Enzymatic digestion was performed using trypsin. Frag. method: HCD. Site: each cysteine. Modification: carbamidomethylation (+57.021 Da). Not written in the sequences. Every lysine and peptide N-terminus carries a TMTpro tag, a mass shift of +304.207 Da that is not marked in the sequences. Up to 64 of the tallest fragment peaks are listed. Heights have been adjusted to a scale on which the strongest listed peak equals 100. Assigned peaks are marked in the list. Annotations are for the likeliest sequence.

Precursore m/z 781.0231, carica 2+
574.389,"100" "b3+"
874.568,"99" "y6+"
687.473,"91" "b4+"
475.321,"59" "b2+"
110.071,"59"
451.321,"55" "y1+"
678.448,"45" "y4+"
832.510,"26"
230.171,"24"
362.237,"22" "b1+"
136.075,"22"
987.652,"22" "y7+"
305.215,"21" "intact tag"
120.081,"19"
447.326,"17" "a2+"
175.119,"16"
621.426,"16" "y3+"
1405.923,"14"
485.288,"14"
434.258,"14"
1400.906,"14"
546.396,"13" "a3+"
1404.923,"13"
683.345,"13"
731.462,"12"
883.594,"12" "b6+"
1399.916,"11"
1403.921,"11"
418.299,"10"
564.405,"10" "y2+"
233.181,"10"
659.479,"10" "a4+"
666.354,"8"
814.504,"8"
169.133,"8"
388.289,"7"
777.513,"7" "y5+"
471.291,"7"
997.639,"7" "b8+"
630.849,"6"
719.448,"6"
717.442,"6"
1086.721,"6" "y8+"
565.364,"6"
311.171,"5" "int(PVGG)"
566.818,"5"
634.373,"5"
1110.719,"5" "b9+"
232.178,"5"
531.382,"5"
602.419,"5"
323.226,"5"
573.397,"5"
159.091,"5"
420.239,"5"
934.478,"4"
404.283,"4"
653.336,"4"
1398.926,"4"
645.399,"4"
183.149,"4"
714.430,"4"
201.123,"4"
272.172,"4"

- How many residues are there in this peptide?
  10 residues in total.

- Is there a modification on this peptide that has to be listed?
  No.

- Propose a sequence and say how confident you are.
  1) GLVLPVGGIK 0.99

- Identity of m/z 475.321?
  m/z 475.321 = b2+; the first 2 residues (GL), charge 1+.

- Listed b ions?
  b1, b2, b3, b4, b6, b8 and b9.

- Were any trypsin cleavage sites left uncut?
  None present.

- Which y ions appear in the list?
  y1, y2, y3, y4, y5, y6, y7 and y8.